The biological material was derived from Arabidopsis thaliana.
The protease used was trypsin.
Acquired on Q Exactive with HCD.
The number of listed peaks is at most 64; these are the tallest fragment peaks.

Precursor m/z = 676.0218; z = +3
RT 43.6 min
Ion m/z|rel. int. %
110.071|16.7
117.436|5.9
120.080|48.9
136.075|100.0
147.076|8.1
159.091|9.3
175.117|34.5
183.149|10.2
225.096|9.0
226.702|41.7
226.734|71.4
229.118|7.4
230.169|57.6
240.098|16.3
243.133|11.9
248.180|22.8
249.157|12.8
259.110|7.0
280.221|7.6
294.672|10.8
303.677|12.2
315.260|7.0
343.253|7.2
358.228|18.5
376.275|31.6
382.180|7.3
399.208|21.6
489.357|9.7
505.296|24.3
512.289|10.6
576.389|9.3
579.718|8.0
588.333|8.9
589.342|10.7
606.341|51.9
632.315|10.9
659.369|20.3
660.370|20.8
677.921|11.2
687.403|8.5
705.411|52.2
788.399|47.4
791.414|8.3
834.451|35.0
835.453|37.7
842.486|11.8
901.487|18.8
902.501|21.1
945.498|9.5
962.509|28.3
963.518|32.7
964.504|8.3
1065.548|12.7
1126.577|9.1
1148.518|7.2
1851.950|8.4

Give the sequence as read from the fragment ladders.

Neutral precursor mass: 2025.044 Da, from m/z 676.0218 at charge 3+.

For the y series, read from the C-terminus and start from water plus a proton (19.018):
y1 175.117: +156.099 = R
y3 399.208: +224.091 = a mass that would fit H + S
y4 512.289: +113.081 = L/I
y5 659.369: +147.080 = F
y6 788.399: +129.030 = E
y7 901.487: +113.088 = L/I
Final y -> MH+: 1124.56 = a gap (residues unknown)

For the b series, read from the N-terminus and start from a proton (1.007):
b1 358.228: +357.221 = Q with the terminal +229.16
b2 505.296: +147.068 = F
b3 606.341: +101.045 = T
b4 705.411: +99.070 = V
b5 834.451: +129.040 = E
b6 962.509: +128.058 = Q
b? 1851.950: +889.441 = a gap (residues unknown)
(MH+ - H2O) less the final b ion: 156.09 = R

From b 962.509, y 901.487 and the neutral mass: 163.06 = Y

Together the steps give [TMT6plex]-QFTVEQYLEFL[224.091]R, with each open stretch written as its mass. Read L as L or I.

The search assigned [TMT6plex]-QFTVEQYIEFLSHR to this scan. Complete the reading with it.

224.091: SH, 224.091 by calculation
Peptide mass: 2025.052 Da (calculated).

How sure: almost certain
Assigned peaks:
ion	m/z
Imm-H	110.071
Imm-F	120.080
Imm-Y	136.075
y1	175.117
int SH	225.096
int VE	229.118
cleaved tag	230.169
int IE	243.133
b1	358.228
y3-NH3	382.180
y3	399.208
b2	505.296
y4	512.289
b3-H2O	588.333
b3	606.341
y5	659.369
b4-H2O	687.403
b4	705.411
y6	788.399
b5	834.451
b5+i	835.453
y7	901.487
y7+i	902.501
b6-NH3	945.498
b6	962.509
b6+i	963.518
b13	1851.950